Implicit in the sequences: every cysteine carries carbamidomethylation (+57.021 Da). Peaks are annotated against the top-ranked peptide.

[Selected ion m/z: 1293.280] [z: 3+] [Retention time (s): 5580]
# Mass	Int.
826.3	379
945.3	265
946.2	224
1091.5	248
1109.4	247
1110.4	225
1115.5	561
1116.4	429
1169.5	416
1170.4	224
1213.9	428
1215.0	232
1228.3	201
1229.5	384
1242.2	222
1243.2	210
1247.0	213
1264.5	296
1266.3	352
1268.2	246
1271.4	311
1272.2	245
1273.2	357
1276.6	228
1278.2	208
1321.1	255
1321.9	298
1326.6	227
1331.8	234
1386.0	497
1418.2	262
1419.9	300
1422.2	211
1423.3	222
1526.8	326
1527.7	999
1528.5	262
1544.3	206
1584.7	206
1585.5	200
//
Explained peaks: 945.3 (y7) | 1115.5 (y9) | 1228.3 (y10) | 1584.7 (y14) | 1213.9 (y23²⁺) | 1271.4 (y24²⁺) | 1526.8 (y29²⁺) | 826.3 (b7) | 1109.4 (b10) | 1091.5 (b10-H2O) | 1116.4 (y9 13C) | 1585.5 (y14 13C)
Top hit: QVQDLELPSVEVDPCGDAQAAAEGAVLGLYEYDDLK
Reliability: 0.60
Precursor neutral mass: 3876.818 Da

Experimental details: Sample conditions: material: liver. The proteins had been digested by trypsin. The peptide ions were fragmented by CID. Fragments were measured at unit resolution, so match them within 0.5 m/z.